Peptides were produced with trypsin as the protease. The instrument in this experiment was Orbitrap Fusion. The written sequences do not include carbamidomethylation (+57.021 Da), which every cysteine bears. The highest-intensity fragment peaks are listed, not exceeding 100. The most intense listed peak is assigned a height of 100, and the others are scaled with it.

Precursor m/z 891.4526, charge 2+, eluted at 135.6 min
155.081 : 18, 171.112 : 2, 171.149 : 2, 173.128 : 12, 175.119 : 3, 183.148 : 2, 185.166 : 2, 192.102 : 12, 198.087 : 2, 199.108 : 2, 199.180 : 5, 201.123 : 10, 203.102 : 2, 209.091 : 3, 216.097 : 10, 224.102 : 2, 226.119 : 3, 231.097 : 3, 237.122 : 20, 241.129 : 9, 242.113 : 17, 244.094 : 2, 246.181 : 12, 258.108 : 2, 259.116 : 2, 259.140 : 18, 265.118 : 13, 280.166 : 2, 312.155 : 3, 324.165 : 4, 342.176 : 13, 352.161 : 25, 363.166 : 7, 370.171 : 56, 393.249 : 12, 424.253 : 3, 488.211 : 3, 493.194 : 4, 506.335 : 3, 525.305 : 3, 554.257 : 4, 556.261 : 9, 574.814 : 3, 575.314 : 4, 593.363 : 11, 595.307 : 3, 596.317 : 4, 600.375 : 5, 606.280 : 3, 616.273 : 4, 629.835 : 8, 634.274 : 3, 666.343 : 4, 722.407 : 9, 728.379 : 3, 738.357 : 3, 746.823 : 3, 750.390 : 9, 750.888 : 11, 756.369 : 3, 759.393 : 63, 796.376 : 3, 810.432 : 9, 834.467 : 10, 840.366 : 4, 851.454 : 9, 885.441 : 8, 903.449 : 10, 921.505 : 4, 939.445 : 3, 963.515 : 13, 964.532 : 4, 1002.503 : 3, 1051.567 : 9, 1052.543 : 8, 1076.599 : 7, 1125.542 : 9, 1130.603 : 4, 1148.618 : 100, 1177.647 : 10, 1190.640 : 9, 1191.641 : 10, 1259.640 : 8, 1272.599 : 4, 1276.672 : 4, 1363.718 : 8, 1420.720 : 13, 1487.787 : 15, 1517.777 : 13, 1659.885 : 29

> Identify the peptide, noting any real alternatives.
* YTPGSQPSIEESLFVK [99%]

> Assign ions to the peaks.
246.181 is y2+; 393.249 is y3+; 506.335 is y4+; 593.363 is y5+; 722.407 is y6+; 851.454 is y7+; 964.532 is y8+; 1051.567 is y9+; 1148.618 is y10+; 574.814 is y10++; 1276.672 is y11+; 1363.718 is y12+; 1420.720 is y13+; 1517.777 is y14+; 759.393 is y14++; 265.118 is b2+; 634.274 is b6+; 1130.603 is y10-H2O+; 1259.640 is y11-NH3+; 629.835 is y11-H2O++; 750.390 is y14-H2O++; 750.888 is y14-NH3++; 488.211 is b5-H2O+; 616.273 is b6-H2O+; 237.122 is a2+; 155.081 is internal PG; 171.112 is internal TP-CO; 173.128 is internal SI-CO; 198.087 is internal SQ-H2O; 199.108 is internal TP; 201.123 is internal SI; 216.097 is internal SQ; 224.102 is internal PGS-H2O; 226.119 is internal QP; 242.113 is internal PGS; 370.171 is internal PGSQ; 554.257 is internal PGSQPS; 556.261 is internal PSIEE; 575.314 is y10++ 13C

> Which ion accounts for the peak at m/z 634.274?
m/z 634.274 is b6+: the first 6 residues (YTPGSQ), charge 1+.

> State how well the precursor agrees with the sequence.
The calculated m/z equals 891.4514; accordingly, the error equals +1.3 ppm.